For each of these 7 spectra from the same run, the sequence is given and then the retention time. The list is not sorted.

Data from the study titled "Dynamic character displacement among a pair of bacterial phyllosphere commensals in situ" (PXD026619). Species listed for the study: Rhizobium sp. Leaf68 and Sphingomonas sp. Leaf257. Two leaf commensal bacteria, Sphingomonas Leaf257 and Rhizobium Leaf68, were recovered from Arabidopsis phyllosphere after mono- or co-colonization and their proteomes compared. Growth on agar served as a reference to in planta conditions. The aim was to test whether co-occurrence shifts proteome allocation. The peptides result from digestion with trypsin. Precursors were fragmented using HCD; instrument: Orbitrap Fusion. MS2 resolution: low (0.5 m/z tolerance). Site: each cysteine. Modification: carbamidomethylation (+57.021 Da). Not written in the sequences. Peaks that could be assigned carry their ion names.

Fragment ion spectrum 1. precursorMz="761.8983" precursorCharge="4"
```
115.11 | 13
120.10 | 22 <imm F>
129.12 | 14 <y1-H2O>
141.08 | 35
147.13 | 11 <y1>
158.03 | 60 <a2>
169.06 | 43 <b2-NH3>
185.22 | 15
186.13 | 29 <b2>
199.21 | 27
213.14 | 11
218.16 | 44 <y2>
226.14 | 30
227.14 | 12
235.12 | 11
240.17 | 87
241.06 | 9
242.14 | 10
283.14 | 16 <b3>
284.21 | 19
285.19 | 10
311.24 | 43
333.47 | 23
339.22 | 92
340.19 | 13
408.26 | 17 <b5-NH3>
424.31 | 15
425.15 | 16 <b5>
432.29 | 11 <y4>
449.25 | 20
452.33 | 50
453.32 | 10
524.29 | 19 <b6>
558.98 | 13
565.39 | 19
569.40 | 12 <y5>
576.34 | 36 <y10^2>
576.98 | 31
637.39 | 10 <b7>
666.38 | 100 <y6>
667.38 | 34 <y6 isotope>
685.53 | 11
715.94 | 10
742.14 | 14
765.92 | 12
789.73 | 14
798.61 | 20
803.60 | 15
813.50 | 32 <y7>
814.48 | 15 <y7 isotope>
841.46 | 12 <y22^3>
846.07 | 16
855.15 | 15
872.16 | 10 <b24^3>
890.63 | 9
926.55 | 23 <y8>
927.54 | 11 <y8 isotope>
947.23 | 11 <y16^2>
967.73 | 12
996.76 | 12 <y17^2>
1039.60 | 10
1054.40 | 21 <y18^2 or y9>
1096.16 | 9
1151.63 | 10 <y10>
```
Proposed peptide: NAPAAVIIGMDVNFHETLPQLFPHVDAK
Estimated probability: 99%
Runners-up: nothing close
tR = 103.5 min

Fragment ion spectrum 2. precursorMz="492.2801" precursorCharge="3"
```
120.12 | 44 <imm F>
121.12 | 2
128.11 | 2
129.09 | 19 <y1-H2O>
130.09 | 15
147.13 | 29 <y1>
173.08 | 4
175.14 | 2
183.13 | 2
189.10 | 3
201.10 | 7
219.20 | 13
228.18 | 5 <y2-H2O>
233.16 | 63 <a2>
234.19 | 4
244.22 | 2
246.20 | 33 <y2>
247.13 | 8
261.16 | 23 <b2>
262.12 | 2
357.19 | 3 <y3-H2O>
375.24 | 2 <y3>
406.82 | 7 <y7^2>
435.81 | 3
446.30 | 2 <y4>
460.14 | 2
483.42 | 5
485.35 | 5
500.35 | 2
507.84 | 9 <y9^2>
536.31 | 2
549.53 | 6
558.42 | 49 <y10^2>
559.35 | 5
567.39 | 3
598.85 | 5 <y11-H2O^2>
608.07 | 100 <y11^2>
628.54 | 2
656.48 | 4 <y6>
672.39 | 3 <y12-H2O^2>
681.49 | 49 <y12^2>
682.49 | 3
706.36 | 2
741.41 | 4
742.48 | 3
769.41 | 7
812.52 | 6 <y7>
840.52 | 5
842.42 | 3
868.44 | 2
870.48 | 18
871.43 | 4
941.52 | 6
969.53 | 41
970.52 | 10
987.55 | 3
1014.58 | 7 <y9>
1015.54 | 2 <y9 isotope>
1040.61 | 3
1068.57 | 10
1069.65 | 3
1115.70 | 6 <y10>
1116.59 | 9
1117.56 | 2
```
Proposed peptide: IFVTSDRPLAEVK
Estimated probability: 99%
Runners-up: nothing close
tR = 53.4 min

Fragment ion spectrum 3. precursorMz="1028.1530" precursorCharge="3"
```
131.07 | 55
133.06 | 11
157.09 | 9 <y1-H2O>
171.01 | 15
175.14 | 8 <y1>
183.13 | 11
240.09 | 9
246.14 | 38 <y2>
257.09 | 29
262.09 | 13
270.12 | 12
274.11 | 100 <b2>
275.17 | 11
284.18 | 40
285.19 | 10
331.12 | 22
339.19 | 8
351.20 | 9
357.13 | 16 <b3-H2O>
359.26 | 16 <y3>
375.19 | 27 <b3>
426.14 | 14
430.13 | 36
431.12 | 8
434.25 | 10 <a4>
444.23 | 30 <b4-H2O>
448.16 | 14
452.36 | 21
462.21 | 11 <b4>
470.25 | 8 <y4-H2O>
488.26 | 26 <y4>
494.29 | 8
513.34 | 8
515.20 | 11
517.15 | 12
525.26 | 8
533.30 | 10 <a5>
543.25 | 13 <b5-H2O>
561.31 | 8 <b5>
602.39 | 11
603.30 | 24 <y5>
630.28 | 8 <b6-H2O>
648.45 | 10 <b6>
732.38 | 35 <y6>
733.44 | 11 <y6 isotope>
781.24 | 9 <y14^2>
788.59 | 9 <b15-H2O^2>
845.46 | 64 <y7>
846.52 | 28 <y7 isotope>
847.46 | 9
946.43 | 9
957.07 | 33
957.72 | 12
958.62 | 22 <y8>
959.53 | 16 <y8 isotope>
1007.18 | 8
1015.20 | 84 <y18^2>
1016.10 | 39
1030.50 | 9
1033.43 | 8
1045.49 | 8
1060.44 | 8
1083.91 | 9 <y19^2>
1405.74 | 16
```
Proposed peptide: ICTSVSPATHPPCNAVNSCAIIEDEIAR
Estimated probability: 99%
Runners-up: nothing close
tR = 71.2 min

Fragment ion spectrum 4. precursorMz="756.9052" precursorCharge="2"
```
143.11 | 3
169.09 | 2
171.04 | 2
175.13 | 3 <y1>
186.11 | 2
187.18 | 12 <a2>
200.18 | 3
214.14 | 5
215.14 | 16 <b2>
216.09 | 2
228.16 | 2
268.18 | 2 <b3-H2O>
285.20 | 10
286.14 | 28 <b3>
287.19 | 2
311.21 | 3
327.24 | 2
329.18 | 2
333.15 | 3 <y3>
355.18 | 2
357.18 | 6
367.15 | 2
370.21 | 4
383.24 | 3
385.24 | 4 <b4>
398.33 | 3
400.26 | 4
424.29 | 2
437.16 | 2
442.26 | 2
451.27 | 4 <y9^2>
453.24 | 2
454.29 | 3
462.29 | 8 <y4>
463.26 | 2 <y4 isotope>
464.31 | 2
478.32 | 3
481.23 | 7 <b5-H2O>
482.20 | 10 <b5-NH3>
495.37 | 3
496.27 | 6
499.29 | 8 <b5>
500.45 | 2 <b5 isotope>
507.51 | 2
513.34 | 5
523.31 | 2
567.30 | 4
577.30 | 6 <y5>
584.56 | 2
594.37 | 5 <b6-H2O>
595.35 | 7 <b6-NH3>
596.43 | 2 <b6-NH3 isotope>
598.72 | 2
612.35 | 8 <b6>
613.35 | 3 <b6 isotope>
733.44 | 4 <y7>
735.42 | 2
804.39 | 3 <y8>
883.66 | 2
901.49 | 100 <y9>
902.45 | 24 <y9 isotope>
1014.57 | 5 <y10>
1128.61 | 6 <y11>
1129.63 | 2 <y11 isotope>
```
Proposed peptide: TLAVNIPAGVDEGTR
Estimated probability: 99%
Runners-up: nothing close
tR = 62.0 min

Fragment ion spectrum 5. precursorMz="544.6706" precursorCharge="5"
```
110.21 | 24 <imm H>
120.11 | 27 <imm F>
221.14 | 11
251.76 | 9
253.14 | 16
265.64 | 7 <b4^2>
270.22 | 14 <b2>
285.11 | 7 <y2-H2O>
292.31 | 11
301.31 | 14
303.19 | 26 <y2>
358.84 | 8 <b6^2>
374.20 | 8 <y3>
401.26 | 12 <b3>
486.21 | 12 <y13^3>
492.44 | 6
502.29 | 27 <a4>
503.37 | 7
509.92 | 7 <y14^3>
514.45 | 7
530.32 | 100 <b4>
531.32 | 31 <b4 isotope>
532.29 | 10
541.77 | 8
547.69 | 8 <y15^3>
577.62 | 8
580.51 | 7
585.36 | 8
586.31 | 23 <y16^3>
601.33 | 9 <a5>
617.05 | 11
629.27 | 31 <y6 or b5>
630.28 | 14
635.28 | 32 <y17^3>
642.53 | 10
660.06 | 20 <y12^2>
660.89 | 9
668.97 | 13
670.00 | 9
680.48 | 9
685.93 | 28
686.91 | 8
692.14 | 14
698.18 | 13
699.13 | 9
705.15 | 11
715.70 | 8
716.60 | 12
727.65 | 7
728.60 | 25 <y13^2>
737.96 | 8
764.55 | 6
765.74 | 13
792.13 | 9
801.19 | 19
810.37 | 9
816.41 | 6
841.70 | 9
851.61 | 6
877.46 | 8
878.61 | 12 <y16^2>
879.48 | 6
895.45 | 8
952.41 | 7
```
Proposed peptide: LRMEVSTFDNAHSFRPMAGVVAHF
Estimated probability: 99%
Runners-up: nothing close
tR = 82.8 min

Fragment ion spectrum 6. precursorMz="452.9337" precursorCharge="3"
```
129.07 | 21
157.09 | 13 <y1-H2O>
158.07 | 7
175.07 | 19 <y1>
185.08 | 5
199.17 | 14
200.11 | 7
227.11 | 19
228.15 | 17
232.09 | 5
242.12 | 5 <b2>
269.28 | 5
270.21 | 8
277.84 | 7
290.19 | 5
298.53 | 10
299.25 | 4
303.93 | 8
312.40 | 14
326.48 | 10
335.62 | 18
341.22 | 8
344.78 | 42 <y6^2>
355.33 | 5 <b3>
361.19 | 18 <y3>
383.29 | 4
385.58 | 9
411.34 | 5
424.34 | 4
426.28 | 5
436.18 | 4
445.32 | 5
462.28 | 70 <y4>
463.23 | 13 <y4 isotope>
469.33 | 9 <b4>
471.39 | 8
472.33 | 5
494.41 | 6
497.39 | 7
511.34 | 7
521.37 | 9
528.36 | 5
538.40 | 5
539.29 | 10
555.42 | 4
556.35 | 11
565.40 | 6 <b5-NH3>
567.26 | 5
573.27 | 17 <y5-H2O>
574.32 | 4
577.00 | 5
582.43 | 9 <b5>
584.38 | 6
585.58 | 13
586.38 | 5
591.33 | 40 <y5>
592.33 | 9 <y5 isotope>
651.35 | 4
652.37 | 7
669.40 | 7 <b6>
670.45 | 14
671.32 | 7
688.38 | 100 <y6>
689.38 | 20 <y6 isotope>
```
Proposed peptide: LKLNLSPETSVR
Estimated probability: 98%
Runners-up: nothing close
tR = 52.9 min

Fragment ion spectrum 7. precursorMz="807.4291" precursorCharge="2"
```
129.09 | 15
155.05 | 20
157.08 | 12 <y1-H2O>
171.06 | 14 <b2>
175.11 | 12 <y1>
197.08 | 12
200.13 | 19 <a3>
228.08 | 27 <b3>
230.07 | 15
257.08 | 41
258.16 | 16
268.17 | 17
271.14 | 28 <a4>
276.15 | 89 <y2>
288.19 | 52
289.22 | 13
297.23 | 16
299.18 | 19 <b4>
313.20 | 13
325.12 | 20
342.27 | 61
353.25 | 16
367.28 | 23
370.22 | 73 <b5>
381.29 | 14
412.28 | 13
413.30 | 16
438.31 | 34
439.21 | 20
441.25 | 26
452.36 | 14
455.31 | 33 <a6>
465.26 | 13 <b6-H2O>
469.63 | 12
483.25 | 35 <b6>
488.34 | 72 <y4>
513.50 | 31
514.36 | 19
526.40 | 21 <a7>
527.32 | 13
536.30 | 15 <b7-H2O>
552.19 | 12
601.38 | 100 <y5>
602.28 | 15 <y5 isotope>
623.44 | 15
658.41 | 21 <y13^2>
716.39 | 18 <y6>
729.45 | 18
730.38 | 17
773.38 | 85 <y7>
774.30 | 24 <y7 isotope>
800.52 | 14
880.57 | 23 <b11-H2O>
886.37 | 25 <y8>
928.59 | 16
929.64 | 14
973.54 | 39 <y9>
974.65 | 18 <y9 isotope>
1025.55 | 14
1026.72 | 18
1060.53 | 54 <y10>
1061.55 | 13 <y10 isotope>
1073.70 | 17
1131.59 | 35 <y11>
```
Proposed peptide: GIGAAIASSLGDLPDTR
Estimated probability: 99%
Runners-up: nothing close
tR = 85.2 min